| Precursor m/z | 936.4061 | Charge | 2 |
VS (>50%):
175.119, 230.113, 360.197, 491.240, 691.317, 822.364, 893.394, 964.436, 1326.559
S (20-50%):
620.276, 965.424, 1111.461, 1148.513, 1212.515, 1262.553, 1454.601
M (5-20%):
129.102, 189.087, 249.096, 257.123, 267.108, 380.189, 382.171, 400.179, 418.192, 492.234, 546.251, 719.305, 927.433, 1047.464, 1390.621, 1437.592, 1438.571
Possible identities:
* STTQQNTM(ox)AAMAEMGQR: 0.99
Molecular formula: C71H122N24O29S3; Theoretical neutral mass: 1870.7972 Da; Precursor mass error: +0.3 ppm; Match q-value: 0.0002; Measured neutral mass: 1870.798 Da; Order not fixed by the main ion series: S1-T2, T3-Q4, G15-Q16
Assigned peaks: 175.119 y1; 360.197 y3; 491.240 y4; 620.276 y5; 691.317 y6; 822.364 y7; 893.394 y8; 964.436 y9; 1111.461 y10; 1212.515 y11; 1326.559 y12; 1454.601 y13; 189.087 b2; 418.192 b4; 546.251 b5; 1047.464 y10-CH4SO; 1148.513 y11-CH4SO; 1262.553 y12-CH4SO; 1390.621 y13-CH4SO; 1437.592 y13-NH3; 719.305 y13-NH3²⁺; 400.179 b4-H2O; 230.113 internal TQ; 257.123 internal QQ

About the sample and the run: The sample was sourced from Frankia alni. Digestion of the proteins employed trypsin. The instrument was Q Exactive HF.